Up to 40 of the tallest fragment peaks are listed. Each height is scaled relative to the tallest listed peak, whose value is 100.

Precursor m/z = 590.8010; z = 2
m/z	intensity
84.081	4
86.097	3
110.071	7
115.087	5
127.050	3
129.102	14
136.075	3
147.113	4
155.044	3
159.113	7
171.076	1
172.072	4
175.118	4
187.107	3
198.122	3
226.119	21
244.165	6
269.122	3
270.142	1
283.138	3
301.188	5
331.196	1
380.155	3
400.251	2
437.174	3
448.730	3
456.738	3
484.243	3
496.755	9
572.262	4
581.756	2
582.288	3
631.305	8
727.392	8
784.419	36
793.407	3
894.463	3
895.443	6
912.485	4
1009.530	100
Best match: GNPQGPTEVGPK, probability 0.99
PTMs: none
Calculated monoisotopic mass: 1179.5884 Da
Error: -0.8 ppm
Share of listed intensity explained: 81%
Bonds covered: 8 of 11
Precursor neutral mass: 1179.587 Da
Ion assignments: 84.081: immonium K-17; 129.102: y1-18; 147.113: y1; 155.044: b2-17; 172.072: b2; 198.122: int PQ-28; 226.119: int PQ; 244.165: y2; 269.122: b3; 283.138: int PQG; 301.188: y3; 380.155: b4-17; 400.251: y4; 437.174: b5-17; 456.738: y9^2; 484.243: int PTEVG; 496.755: y10-17^2; 582.288: prec-17^2; 727.392: y7; 784.419: y8; 894.463: y9-18; 895.443: y9-17; 912.485: y9; 1009.530: y10

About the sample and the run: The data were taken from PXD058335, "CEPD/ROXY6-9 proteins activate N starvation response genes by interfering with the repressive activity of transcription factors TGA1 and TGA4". Material from Arabidopsis thaliana was analysed. Conditions of this sample: strain: Col-0; material: root; treatment: biotin 150 µM, 1 h; extract: streptavidin pull-down of biotinylated proteins. Protease for the digest: trypsin. Source instrument: Q Exactive HF. Charge deconvolution was applied to those fragments whose charge was readable.